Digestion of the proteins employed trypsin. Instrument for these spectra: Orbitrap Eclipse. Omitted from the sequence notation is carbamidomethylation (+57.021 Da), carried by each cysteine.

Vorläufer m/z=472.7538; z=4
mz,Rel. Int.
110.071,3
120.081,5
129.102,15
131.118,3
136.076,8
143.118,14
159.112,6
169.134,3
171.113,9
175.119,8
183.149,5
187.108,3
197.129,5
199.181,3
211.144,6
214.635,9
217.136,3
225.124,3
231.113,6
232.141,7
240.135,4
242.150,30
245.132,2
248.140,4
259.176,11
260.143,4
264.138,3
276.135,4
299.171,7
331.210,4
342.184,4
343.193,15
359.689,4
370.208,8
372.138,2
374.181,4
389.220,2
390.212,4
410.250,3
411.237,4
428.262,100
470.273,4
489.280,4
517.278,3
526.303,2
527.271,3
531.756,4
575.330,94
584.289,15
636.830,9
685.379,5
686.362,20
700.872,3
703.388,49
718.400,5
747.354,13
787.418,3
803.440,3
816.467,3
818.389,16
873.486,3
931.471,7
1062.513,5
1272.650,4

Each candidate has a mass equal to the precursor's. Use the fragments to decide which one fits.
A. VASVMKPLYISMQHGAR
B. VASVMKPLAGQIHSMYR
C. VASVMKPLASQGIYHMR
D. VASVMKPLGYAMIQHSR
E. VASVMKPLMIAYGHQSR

E: VASVMKPLMIAYGHQSR. Tally of matched b and y ions: 7 for A, 7 for B, 7 for C, 9 for D and 15 for E.

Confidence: very strong, 99%
Annotation:
  110.071 immonium H
  136.076 immonium Y
  143.118 a2
  171.113 b2
  175.119 y1
  240.135 b3-18
  264.138 y4^2+
  342.184 internal PLM
  374.181 y6^2+
  390.212 y3
  526.303 internal PLMIA
  527.271 y4
  531.756 y9^2+
  584.289 y5
  636.830 y11^2+
  700.872 y12^2+
  747.354 y6
  818.389 y7
  931.471 y8
  1062.513 y9
  1272.650 y11